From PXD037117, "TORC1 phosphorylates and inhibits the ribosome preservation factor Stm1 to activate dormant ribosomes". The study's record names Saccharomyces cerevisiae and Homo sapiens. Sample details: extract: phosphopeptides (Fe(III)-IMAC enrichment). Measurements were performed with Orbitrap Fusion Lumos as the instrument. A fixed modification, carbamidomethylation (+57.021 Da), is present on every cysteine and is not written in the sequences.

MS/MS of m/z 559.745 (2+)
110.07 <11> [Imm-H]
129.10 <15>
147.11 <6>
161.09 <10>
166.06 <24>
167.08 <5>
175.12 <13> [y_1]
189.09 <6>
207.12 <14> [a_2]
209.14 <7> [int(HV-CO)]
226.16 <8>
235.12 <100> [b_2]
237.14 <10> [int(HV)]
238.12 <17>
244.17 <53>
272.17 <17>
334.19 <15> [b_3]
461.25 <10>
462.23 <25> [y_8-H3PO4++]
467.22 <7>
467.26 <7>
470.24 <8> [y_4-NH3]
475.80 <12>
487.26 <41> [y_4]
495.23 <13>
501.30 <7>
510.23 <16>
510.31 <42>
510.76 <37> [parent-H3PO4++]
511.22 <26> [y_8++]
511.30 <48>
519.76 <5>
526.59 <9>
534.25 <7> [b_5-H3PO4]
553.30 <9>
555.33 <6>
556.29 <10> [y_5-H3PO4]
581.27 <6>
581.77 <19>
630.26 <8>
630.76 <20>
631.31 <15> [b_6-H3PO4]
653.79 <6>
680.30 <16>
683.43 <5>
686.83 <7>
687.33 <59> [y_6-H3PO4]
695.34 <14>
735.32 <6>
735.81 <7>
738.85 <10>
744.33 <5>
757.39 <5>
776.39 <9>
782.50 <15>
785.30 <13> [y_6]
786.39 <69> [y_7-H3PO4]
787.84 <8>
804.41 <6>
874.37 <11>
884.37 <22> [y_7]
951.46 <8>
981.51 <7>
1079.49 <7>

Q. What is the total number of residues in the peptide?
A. 9 residues in total.

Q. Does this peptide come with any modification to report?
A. Yes, the peptide has phosphorylation on S5.

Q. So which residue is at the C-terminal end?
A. Residue: arginine (R).

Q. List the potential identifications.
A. PHVMS(ph)PTNR
Match probability: 99%